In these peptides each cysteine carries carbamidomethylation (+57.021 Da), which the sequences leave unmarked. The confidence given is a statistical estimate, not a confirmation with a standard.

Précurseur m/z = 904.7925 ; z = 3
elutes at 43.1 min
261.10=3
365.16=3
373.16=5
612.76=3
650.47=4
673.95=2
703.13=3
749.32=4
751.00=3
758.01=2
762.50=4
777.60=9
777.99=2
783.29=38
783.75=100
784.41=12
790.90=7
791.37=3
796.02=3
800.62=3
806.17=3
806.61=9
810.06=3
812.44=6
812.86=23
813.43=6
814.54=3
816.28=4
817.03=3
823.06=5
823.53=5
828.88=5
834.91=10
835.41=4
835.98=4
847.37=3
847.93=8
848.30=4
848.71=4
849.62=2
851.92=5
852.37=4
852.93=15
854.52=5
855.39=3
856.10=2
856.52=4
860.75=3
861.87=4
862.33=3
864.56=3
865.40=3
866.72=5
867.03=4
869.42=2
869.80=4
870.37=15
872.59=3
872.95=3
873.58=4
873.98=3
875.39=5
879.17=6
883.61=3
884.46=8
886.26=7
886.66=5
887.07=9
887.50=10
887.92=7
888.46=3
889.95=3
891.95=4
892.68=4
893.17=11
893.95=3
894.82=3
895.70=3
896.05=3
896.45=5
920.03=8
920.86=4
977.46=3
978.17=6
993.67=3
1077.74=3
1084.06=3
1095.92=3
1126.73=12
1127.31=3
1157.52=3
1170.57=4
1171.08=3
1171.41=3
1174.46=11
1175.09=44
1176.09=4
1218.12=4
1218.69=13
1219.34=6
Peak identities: 783.75 y23+++, 1175.09 y23++, 812.86 y24+++, 834.91 y16++, 806.61 y15++, 777.60 y23-H2O+++, 373.16 y3, 365.16 b3
Match: NYSPPSIDAVGPIPTKESGASRDTPR [0.90]
Modifications: none
Monoisotopic mass: 2711.3515 Da
Bond coverage: 5 of 25
Precursor neutral mass: 2711.356 Da
Order taken from the database: N1-Y2, P4-V10, P12-D23, T24-R26

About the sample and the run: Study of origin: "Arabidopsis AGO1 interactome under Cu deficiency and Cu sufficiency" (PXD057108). Sample from Arabidopsis thaliana. Conditions of this sample: strain: Col-0; material: seedlings; time: 12 days growth; extract: Strep-Tactin affinity purification of TST-AGO1 complexes. Digestion protease: trypsin. Instrument used: Orbitrap Fusion. Fragmentation used: CID. Fragment masses are of low resolution, good to about 0.5 m/z.